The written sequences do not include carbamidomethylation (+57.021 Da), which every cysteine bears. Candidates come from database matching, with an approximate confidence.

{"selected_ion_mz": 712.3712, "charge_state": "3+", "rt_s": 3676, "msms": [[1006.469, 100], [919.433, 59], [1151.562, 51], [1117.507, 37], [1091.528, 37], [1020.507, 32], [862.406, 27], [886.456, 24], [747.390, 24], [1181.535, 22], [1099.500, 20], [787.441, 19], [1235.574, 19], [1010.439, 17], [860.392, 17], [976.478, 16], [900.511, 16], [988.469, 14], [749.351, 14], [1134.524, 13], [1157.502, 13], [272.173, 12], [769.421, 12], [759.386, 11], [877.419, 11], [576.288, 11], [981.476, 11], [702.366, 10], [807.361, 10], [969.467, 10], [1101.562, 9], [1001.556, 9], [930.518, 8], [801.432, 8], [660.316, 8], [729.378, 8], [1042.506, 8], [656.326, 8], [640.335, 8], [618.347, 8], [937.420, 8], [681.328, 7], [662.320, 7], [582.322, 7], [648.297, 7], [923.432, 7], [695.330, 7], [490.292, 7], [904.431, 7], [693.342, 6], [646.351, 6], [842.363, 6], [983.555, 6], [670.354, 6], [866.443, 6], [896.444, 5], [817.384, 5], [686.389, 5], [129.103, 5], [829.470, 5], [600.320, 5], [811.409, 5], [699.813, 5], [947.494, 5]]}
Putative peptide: VTKPM[+15.9949]ITITQSGDEQETLK (prob. 99%)
Precursor error: +4.2 ppm; Bond coverage: 10 of 18; From protein: Arsenite-resistance protein 2 (BN1205_014150, A0A125YPX7); Residues: 333-351; Neutral mass: 2134.092 Da; Order not fixed by the main ion series: V1-I6, E16-K19
Labelled peaks:
- 129.103: y1-H2O
- 490.292: y4
- 600.320: b11-NH3++
- 618.347: y5
- 686.389: b6
- 729.378: y6-H2O
- 747.390: y6
- 759.386: b14++
- 769.421: b7-H2O
- 787.441: b7
- 862.406: y7
- 900.511: b8
- 919.433: y8
- 983.555: b9-H2O
- 988.469: y9-H2O
- 1001.556: b9
- 1006.469: y9
- 1117.507: y10-NH3
- 1134.524: y10
- 1235.574: y11

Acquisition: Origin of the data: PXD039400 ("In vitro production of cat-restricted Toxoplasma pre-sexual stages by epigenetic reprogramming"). Organisms in this study: Homo sapiens and Toxoplasma gondii RH. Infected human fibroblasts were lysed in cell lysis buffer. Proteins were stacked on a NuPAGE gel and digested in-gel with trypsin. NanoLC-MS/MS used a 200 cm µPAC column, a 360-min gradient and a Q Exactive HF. The sample: strain: RH AP2XII-1 mAID / AP2XI-2 mAID; material: infected human foreskin fibroblast cells; genotype: AP2XII-1 and AP2XI-2 conditional double knockdown (auxin-inducible degron); treatment: indole-3-acetic acid (AP2 depletion); time: 48 h; medium: DMEM with 10% fetal bovine serum. Digested with trypsin. The instrument used was Q Exactive HF.